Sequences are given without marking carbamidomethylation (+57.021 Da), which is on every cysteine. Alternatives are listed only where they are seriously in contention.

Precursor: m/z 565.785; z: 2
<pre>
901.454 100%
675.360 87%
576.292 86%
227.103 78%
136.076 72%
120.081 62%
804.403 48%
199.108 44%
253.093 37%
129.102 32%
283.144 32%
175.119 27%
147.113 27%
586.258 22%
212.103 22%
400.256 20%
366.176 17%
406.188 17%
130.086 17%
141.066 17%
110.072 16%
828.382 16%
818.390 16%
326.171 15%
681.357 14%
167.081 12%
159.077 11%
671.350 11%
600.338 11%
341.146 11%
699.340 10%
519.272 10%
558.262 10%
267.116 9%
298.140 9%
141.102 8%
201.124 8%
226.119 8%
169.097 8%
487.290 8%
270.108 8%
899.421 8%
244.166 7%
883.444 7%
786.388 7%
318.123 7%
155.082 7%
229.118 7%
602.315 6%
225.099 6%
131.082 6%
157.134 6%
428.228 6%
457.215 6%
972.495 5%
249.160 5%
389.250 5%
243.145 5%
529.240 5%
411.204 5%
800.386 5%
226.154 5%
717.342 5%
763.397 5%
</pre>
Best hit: ASAPEVGLACR [99%]
Modified residues: only the fixed ones | Explained intensity: 39% | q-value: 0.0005 | Organism: Spodoptera frugiperda | Precursor neutral mass: 1129.555 Da | Order not fixed by the main ion series: A1-S2, A9-C10
Explained peaks:
y8: 901.454
y6: 675.360
y5: 576.292
y7: 804.403
y1: 175.119
b3-H2O: 212.103
y3: 406.188
b2-H2O: 141.066
internal-PEV: 326.171
b2: 159.077
y4: 519.272
internal-APE: 298.140
y8-H2O: 883.444
y7-H2O: 786.388
y2-NH3: 318.123
a2: 131.082
y9: 972.495

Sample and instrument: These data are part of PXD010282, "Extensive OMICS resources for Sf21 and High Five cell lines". Species in the dataset: Spodoptera frugiperda and Trichoplusia ni. Sample details: strain: Sf21; material: cells; extract: tryptic peptides, high pH reversed-phase prefractionated; method: MaxQuant Andromeda peak list, HCD FTMS. Cleavage enzyme: trypsin. The software merged each recognised isotope cluster into one peak at charge 1.